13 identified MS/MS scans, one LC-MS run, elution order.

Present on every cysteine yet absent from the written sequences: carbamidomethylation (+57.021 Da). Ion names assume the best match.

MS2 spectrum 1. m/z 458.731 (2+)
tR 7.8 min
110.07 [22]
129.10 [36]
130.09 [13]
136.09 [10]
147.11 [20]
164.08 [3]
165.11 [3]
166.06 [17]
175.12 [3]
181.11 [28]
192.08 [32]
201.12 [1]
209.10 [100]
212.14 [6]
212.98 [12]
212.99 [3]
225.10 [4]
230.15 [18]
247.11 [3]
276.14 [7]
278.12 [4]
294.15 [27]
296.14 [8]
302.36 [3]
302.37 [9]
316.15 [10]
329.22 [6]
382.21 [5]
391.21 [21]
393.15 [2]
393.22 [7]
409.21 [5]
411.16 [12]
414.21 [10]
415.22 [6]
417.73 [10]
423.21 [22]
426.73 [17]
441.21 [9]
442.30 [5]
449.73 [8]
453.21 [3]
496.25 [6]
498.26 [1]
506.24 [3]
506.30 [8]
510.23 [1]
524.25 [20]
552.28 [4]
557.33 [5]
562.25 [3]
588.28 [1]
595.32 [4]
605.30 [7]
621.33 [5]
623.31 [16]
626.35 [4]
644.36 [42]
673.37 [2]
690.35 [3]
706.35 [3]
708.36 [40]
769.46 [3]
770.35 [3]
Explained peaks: 147.11: y1 +K, 294.15: y2 +M[Oxidation], 393.22: y3 +V, 506.30: y4 +I, 621.33: y5 +D, 708.36: y6 +S, 423.21: y7++ +H, 209.10: b2 +AH, 296.14: b3 +S, 411.16: b4 +D, 524.25: b5 +I, 623.31: b6 +V, 770.35: b7 +M[Oxidation], 129.10: y1-H2O, 130.09: y1-NH3, 230.15: y2-CH4SO, 276.14: y2-H2O, 329.22: y3-CH4SO, 442.30: y4-CH4SO, 557.33: y5-CH4SO, 644.36: y6-CH4SO, 690.35: y6-H2O, 391.21: y7-CH4SO++, 414.21: y7-H2O++, 278.12: b3-H2O, 393.15: b4-H2O, 506.24: b5-H2O, 605.30: b6-H2O, 706.35: b7-CH4SO, 181.11: a2, 496.25: a5, 595.32: a6, 426.73: precursor-CH4SO++, 449.73: precursor-H2O++, 225.10: int HS, 247.11: int VM[Oxidation], 316.15: int SDI, 415.22: int SDIV, 453.21: int HSDI, 110.07: imm H
Best hit: AHSDIVM[Oxidation]K, probability 99%
Mods: oxidation on M7
Neutral mass: 915.447 Da

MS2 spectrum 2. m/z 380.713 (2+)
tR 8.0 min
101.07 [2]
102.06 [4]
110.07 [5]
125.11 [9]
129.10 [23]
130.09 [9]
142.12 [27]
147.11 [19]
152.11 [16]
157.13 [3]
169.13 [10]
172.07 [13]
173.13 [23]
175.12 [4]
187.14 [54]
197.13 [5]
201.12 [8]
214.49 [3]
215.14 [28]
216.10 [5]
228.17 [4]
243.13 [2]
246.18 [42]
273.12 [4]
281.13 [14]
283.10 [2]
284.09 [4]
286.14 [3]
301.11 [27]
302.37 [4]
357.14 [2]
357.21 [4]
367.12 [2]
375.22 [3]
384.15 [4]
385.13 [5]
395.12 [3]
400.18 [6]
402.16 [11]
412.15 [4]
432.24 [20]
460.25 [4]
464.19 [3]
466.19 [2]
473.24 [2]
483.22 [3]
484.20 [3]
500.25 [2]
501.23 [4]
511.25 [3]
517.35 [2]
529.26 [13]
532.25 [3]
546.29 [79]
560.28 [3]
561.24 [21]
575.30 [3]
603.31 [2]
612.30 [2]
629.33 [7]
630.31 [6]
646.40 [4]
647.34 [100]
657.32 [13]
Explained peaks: 147.11: y1 +K, 246.18: y2 +V, 375.22: y3 +E, 432.24: y4 +G, 546.29: y5 +N, 647.34: y6 +T, 215.14: b2 +LT, 129.10: y1-H2O, 130.09: y1-NH3, 228.17: y2-H2O, 357.21: y3-H2O, 529.26: y5-NH3, 629.33: y6-H2O, 630.31: y6-NH3, 197.13: b2-H2O, 187.14: a2, 172.07: int NG, 216.10: int TN, 273.12: int TNG, 283.10: int NGE-H2O, 286.14: int GEV, 301.11: int NGE, 400.18: int NGEV, 402.16: int TNGE, 102.06: imm E
Best hit: LTNGEVK, probability 99%
Mods: none
Neutral mass: 759.411 Da

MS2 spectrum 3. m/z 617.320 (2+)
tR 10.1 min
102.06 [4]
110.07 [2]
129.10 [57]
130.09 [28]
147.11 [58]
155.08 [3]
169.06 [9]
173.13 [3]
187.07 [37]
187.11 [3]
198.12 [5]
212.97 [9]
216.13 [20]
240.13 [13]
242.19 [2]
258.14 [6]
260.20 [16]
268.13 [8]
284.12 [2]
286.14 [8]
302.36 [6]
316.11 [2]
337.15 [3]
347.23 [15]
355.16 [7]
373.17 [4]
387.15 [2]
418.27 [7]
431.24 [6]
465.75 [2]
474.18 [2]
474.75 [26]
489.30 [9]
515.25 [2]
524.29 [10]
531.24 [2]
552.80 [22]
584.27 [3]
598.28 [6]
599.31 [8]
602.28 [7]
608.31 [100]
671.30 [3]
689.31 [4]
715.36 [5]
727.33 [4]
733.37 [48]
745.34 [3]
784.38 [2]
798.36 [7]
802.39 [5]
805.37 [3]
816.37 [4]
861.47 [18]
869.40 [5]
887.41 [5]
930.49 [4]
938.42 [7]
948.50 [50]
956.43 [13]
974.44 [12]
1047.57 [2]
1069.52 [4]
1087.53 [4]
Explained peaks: 147.11: y1 +K, 260.20: y2 +I, 347.23: y3 +S, 418.27: y4 +A, 489.30: y5 +A, 733.37: y7 +DE, 861.47: y8 +K, 431.24: y8++, 948.50: y9 +S, 474.75: y9++, 1047.57: y10 +V, 524.29: y10++, 552.80: y11++ +G, 187.07: b2 +EG, 286.14: b3 +V, 373.17: b4 +S, 745.34: b7 +KDE, 816.37: b8 +A, 887.41: b9 +A, 974.44: b10 +S, 1087.53: b11 +I, 129.10: y1-H2O, 130.09: y1-NH3, 242.19: y2-H2O, 715.36: y7-H2O, 930.49: y9-H2O, 465.75: y9-H2O++, 169.06: b2-H2O, 268.13: b3-H2O, 355.16: b4-H2O, 598.28: b6-H2O, 727.33: b7-H2O, 798.36: b8-H2O, 869.40: b9-H2O, 956.43: b10-H2O, 1069.52: b11-H2O, 102.06: a1, 258.14: a3, 608.31: precursor-H2O++, 187.11: int VS, 198.12: int SK-H2O, 216.13: int SK, 316.11: int DEA, 387.15: int DEAA
Best hit: EGVSKDEAASIK, probability 99%
Mods: none
Neutral mass: 1232.625 Da

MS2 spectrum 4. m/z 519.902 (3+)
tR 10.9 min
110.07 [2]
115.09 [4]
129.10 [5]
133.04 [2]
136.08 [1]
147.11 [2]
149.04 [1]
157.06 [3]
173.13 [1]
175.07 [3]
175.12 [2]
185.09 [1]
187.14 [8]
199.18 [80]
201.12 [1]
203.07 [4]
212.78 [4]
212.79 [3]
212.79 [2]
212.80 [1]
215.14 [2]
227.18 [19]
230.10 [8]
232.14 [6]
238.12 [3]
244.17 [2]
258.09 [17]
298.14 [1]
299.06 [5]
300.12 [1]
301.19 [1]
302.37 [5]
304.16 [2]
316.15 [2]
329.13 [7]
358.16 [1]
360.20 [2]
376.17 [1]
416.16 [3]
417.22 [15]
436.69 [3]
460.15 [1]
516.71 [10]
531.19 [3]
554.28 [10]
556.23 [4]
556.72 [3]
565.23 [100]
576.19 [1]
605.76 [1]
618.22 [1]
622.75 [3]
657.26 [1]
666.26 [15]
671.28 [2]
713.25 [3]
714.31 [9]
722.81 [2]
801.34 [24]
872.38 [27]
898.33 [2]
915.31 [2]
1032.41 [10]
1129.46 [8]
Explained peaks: 175.12: y1 +R, 232.14: y2 +G, 360.20: y3 +Q, 417.22: y4 +G, 554.28: y5 +H, 714.31: y6 +C, 801.34: y7 +S, 872.38: y8 +A, 436.69: y8++, 1032.41: y9 +C, 516.71: y9++, 1129.46: y10 +P, 565.23: y10++, 622.75: y11++ +D, 666.26: y12++ +S, 722.81: y13++ +I, 227.18: b2 +II, 556.23: y10-H2O++, 556.72: y10-NH3++, 657.26: y12-H2O++, 199.18: a2, 173.13: int IS-CO, 175.07: int SD-CO, 201.12: int IS, 203.07: int SD, 230.10: int PC-CO, 258.09: int PC, 298.14: int ISD-H2O, 300.12: int SDP, 316.15: int ISD, 329.13: int PCA, 416.16: int PCAS, 460.15: int SDPC, 576.19: int PCASC, 713.25: int PCASCH, 110.07: imm H, 133.04: imm C(cam)
Best hit: IISDPCASCHGQGR, probability 99%
Mods: only the fixed ones
Neutral mass: 1556.684 Da

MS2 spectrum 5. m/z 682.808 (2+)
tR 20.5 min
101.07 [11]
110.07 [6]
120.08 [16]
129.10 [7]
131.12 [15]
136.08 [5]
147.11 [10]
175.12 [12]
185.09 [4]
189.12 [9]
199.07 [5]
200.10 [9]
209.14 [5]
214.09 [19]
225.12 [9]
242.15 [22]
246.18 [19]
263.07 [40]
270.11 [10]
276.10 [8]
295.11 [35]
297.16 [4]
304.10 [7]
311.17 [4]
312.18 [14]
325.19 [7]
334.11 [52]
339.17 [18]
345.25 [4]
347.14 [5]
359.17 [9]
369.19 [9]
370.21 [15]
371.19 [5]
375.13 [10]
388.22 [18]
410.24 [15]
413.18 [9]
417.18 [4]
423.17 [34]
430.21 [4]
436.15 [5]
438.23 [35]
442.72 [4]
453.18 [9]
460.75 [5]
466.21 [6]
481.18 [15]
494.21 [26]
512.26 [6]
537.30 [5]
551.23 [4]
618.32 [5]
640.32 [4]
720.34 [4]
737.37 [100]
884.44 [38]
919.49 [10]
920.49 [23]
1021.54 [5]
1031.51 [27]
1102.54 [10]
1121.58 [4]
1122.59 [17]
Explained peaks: 175.12: y1 +R, 312.18: y2 +H, 512.26: y4 +AE, 640.32: y5 +Q, 737.37: y6 +P, 369.19: y6++, 884.44: y7 +F, 442.72: y7++, 1031.51: y8 +F, 1102.54: y9 +A, 263.07: b2 +M[Oxidation]D, 334.11: b3 +A, 481.18: b4 +F, 720.34: y6-NH3, 199.07: b2-CH4SO, 270.11: b3-CH4SO, 417.18: b4-CH4SO, 453.18: a4, 200.10: int QA, 297.16: int PQA, 101.07: imm Q, 110.07: imm H, 120.08: imm F
Best hit: M[Oxidation]DAFFPQAEHR, probability 99%
Mods: oxidation on M1
Neutral mass: 1363.601 Da

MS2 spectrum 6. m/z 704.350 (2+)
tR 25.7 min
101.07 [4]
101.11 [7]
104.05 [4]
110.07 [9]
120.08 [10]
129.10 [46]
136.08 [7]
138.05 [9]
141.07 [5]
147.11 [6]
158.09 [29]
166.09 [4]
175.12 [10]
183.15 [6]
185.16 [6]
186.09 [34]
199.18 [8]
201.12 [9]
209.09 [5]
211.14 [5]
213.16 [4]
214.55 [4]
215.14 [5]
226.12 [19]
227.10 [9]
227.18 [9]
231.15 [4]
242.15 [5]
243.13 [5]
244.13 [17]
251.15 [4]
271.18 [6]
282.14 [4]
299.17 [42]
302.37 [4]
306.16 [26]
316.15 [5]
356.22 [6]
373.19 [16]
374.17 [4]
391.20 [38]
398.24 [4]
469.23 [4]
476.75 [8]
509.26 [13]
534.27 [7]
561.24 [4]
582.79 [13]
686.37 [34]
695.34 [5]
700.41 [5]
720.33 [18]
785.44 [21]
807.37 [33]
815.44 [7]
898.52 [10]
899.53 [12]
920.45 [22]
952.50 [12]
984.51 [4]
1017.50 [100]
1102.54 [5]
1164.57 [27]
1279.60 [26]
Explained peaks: 175.12: y1 +R, 306.16: y2 +M, 534.27: y4 +VE, 720.33: y6 +GE, 807.37: y7 +S, 920.45: y8 +L, 1017.50: y9 +P, 509.26: y9++, 1164.57: y10 +F, 582.79: y10++, 1279.60: y11 +D, 244.13: b2 +KD, 391.20: b3 +F, 1102.54: b10, 158.09: y1-NH3, 226.12: b2-H2O, 227.10: b2-NH3, 373.19: b3-H2O, 374.17: b3-NH3, 101.11: a1, 695.34: precursor-H2O++, 183.15: int PL-CO, 201.12: int LS, 211.14: int PL, 104.05: imm M, 120.08: imm F
Best hit: KDFPLSGEVEMR, probability 99%
Mods: none
Neutral mass: 1406.685 Da

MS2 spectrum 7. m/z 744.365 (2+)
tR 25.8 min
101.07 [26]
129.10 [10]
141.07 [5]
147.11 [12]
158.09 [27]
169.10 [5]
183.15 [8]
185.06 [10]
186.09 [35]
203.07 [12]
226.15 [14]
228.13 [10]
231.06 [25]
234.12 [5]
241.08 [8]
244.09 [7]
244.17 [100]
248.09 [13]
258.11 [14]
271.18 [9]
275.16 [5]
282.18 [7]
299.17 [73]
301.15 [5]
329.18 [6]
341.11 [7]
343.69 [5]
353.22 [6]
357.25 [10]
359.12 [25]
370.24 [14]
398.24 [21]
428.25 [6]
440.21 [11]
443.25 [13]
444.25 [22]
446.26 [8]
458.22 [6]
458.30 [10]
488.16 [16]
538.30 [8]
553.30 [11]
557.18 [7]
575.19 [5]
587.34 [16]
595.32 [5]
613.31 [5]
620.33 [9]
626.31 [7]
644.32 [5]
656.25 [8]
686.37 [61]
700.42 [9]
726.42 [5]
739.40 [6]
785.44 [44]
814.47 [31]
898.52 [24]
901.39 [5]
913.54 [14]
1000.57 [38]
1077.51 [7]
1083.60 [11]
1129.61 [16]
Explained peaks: 147.11: y1 +K, 244.17: y2 +P, 357.25: y3 +I, 458.30: y4 +T, 587.34: y5 +E, 700.42: y6 +I, 814.47: y7 +N, 913.54: y8 +V, 1000.57: y9 +S, 1129.61: y10 +E, 231.06: b2 +DD, 359.12: b3 +Q, 488.16: b4 +E, 575.19: b5 +S, 901.39: b8 +VNI, 129.10: y1-H2O, 226.15: y2-H2O, 620.33: y11-H2O++, 341.11: b3-H2O, 557.18: b5-H2O, 656.25: b6-H2O, 203.07: a2, 301.15: int SVN, 458.22: int NIET, 101.07: imm Q
Best hit: DDQESVNIETIPK, probability 99%
Mods: none
Neutral mass: 1486.715 Da

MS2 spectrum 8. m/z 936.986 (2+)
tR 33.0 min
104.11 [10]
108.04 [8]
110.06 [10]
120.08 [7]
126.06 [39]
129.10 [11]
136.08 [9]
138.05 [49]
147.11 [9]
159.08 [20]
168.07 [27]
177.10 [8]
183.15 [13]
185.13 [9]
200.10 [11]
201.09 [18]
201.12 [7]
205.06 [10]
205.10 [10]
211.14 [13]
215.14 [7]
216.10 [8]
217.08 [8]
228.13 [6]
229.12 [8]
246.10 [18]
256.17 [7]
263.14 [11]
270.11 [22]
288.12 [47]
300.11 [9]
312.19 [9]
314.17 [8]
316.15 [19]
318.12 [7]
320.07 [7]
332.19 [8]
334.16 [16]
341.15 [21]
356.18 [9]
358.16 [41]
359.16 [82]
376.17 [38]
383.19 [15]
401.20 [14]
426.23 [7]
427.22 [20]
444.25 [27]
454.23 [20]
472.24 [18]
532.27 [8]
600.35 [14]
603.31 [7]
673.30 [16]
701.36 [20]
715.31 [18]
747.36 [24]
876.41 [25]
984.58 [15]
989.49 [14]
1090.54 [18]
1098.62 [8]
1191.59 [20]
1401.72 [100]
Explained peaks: 147.11: y1 +K, 332.19: y3 +AN, 532.27: y5 +AE, 603.31: y6 +A, 747.36: y8 +GS, 876.41: y9 +E, 989.49: y10 +I, 1090.54: y11 +T, 1191.59: y12 +T, 1401.72: y14 +PL, 701.36: y14++, 159.08: b2 +AS, 288.12: b3 +E, 359.16: b4 +A, 472.24: b5 +L, 129.10: y1-H2O, 270.11: b3-H2O, 341.15: b4-H2O, 454.23: b5-H2O, 444.25: a5, 183.15: int LP-CO, 185.13: int AL, 201.09: int EA, 211.14: int LP, 215.14: int LT, 216.10: int GSA, 217.08: int SE, 312.19: int PLT, 314.17: int EAL, 401.20: int SEAL
Best hit: ASEALPLTTIEGSAAEANK, probability 99%
Mods: none
Neutral mass: 1871.957 Da

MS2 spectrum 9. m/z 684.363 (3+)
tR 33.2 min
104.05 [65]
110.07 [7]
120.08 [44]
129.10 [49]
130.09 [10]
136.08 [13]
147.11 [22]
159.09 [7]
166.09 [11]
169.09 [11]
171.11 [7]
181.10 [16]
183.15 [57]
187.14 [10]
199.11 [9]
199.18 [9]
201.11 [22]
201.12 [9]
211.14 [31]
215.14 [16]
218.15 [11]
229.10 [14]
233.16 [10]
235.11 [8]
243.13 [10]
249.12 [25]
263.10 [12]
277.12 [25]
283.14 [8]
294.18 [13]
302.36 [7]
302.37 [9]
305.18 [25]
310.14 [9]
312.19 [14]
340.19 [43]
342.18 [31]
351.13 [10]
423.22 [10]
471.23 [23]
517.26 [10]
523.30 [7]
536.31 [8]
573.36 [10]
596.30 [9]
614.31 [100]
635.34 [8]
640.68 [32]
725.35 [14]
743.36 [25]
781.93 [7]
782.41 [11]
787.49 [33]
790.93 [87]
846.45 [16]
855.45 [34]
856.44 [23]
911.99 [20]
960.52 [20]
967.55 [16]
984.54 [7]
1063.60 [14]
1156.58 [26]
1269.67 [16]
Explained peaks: 147.11: y1 +K, 218.15: y2 +A, 305.18: y3 +S, 517.26: y5 +PD, 614.31: y6 +P, 743.36: y7 +E, 856.44: y8 +I, 984.54: y9 +K, 1156.58: y11 +GD, 1269.67: y12 +I, 635.34: y12++, 790.93: y15++ +PTI, 855.45: y16++ +E, 911.99: y17++ +I, 960.52: y18++ +P, 640.68: y18+++, 229.10: b2 +MP, 342.18: b3 +I, 471.23: b4 +E, 782.41: b7 +PTI, 129.10: y1-H2O, 130.09: y1-NH3, 201.12: y2-NH3, 596.30: y6-H2O, 725.35: y7-H2O, 781.93: y15-H2O++, 846.45: y16-H2O++, 201.11: a2, 171.11: int IG, 181.10: int PT-H2O, 183.15: int PI-CO, 187.14: int TI-CO, 199.11: int PT, 211.14: int PI, 215.14: int TI, 243.13: int IE, 294.18: int PTI-H2O, 310.14: int PPD, 312.19: int PTI, 340.19: int PIE, 104.05: imm M
Best hit: MPIEPTIIGDKIEPPDSAK, probability 99%
Mods: none
Neutral mass: 2050.067 Da

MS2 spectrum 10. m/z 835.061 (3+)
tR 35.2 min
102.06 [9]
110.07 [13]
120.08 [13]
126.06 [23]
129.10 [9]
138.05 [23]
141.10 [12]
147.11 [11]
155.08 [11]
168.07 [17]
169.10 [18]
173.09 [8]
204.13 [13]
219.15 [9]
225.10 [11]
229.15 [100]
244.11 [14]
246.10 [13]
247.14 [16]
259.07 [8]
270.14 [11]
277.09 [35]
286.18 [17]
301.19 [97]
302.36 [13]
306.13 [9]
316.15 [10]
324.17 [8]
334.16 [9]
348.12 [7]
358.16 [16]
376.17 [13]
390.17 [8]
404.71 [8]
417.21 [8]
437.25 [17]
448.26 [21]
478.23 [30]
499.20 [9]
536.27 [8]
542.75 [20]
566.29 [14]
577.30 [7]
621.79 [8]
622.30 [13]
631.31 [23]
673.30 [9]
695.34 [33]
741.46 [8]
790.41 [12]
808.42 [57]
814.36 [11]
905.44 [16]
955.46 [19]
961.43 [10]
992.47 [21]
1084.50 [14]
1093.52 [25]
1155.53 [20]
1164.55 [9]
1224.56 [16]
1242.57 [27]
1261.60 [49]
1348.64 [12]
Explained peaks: 147.11: y1 +K, 204.13: y2 +G, 301.19: y3 +P, 448.26: y4 +F, 577.30: y5 +E, 905.44: y8 +AEQ, 992.47: y9 +S, 1093.52: y10 +T, 1164.55: y11 +A, 1261.60: y12 +P, 631.31: y12++, 1348.64: y13 +S, 225.10: b2 +HS, 324.17: b3 +V, 437.25: b4 +I, 566.29: b5 +E, 695.34: b6 +E, 808.42: b7 +I, 404.71: b7++, 955.46: b8 +M[Oxidation], 478.23: b8++, 1084.50: b9 +E, 542.75: b9++, 1155.53: b10 +A, 1242.57: b11 +S, 621.79: b11++, 129.10: y1-H2O, 622.30: y12-H2O++, 790.41: b7-H2O, 1224.56: b11-H2O, 141.10: int PA-CO, 155.08: int PG, 169.10: int PA, 173.09: int AT, 259.07: int M[Oxidation]E-H2O, 270.14: int PAT, 277.09: int M[Oxidation]E, 348.12: int M[Oxidation]EA, 390.17: int EIM[Oxidation], 102.06: imm E, 110.07: imm H, 120.08: imm F
Best hit: HSVIEEIM[Oxidation]EASPATSAEQEFPGK, probability 99%
Mods: oxidation on M8
Neutral mass: 2502.161 Da

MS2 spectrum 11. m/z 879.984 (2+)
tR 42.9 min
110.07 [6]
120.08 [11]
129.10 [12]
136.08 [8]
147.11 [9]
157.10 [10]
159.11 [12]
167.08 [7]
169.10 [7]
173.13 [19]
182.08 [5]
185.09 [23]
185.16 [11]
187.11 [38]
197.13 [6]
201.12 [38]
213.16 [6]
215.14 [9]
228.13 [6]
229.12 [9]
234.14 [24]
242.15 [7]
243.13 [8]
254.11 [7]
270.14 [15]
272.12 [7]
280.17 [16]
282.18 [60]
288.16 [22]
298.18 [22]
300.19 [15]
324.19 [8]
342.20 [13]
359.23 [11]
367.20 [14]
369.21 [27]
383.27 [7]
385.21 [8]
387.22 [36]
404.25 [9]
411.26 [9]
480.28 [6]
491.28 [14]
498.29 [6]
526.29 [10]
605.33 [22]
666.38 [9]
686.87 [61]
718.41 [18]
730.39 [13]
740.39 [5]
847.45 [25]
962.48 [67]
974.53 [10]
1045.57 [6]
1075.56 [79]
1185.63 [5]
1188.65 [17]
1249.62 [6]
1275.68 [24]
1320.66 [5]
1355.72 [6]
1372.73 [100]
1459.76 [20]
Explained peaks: 147.11: y1 +K, 234.14: y2 +S, 404.25: y4 +GI, 491.28: y5 +S, 605.33: y6 +N, 718.41: y7 +L, 847.45: y8 +E, 962.48: y9 +D, 1075.56: y10 +I, 1188.65: y11 +I, 1275.68: y12 +S, 1372.73: y13 +P, 686.87: y13++, 1459.76: y14 +S, 730.39: y14++, 187.11: b2 +VS, 300.19: b3 +L, 387.22: b4 +S, 1355.72: b13, 129.10: y1-H2O, 169.10: b2-H2O, 282.18: b3-H2O, 369.21: b4-H2O, 666.38: b7-H2O, 159.11: a2, 359.23: a4, 157.10: int SP-CO, 167.08: int SP-H2O, 173.13: int SL-CO, 185.09: int SP, 201.12: int SL, 215.14: int EL-CO, 228.13: int LN, 229.12: int ID, 243.13: int EL, 254.11: int SPS-H2O, 270.14: int SLS-H2O, 272.12: int SPS, 280.17: int LSP-H2O, 288.16: int SLS, 298.18: int LSP, 342.20: int IID, 385.21: int SLSP, 411.26: int PSII, 526.29: int PSIID
Best hit: VSLSPSIIDELNSGISK, probability 90%
Mods: none
Neutral mass: 1757.953 Da

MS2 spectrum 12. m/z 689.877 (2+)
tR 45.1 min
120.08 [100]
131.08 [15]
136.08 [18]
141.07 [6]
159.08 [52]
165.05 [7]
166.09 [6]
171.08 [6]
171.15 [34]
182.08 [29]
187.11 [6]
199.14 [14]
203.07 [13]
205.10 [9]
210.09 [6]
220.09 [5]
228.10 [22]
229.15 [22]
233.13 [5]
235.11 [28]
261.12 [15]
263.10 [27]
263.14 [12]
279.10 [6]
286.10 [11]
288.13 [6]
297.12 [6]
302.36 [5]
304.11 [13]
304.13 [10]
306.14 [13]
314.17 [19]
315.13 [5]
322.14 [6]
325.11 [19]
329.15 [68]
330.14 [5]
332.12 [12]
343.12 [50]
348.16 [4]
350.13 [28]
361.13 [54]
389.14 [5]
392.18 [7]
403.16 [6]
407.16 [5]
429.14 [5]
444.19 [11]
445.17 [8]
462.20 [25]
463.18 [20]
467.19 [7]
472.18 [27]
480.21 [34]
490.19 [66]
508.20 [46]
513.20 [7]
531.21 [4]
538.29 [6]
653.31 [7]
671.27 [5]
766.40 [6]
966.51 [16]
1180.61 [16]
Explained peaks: 538.29: y4, 653.31: y5 +D, 766.40: y6 +I, 966.51: y8 +SL, 1180.61: y10 +DV, 199.14: b2 +VV, 314.17: b3 +D, 171.15: a2, 136.08: imm Y
Best hit: VVDVSLIDYLDK, probability 90%
Mods: none
Neutral mass: 1377.739 Da

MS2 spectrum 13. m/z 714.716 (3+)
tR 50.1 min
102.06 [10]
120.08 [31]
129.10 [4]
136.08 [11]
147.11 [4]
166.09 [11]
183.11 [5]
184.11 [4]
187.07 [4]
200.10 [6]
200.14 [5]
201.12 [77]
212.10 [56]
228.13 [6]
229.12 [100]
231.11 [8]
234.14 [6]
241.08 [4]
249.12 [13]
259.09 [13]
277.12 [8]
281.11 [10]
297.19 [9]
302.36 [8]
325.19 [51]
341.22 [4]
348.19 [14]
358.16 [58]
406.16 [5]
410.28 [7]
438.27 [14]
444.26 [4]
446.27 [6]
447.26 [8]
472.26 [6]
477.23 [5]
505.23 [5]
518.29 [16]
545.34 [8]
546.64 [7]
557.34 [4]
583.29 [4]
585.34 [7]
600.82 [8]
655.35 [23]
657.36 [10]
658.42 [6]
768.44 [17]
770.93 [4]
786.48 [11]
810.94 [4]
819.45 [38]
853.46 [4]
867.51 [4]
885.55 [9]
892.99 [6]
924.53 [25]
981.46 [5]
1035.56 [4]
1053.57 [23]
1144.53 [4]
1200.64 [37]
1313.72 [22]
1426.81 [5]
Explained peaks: 147.11: y1 +K, 234.14: y2 +S, 348.19: y3 +N, 447.26: y4 +V, 518.29: y5 +A, 655.35: y6 +H, 768.44: y7 +I, 867.51: y8 +V, 924.53: y9 +G, 1053.57: y10 +E, 1200.64: y11 +F, 600.82: y11++, 1313.72: y12 +L, 657.36: y12++, 1426.81: y13 +I, 770.93: y14++ +N, 819.45: y15++ +P, 892.99: y16++ +F, 229.12: b2 +VE, 358.16: b3 +E, 505.23: b4 +F, 129.10: y1-H2O, 166.09: y3-NH3++, 1035.56: y10-H2O, 810.94: y15-NH3++, 201.12: a2, 477.23: a4, 184.11: int PN-CO, 187.07: int EG, 200.14: int NI-CO, 212.10: int PN, 228.13: int NI, 241.08: int EE-H2O, 249.12: int EF-CO, 259.09: int EE, 277.12: int EF, 325.19: int PNI, 341.22: int NIL, 406.16: int EEF, 438.27: int PNIL, 472.26: int FPNI, 585.34: int PNILF, 102.06: imm E, 120.08: imm F
Best hit: VEEFPNILFEGVIHAVNSK, probability 99%
Mods: none
Neutral mass: 2141.126 Da

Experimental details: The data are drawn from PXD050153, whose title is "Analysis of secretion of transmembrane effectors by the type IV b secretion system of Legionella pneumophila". The sample was taken from Legionella pneumophila. The peptides result from digestion with trypsin. How were the spectra acquired? On Q Exactive, using HCD.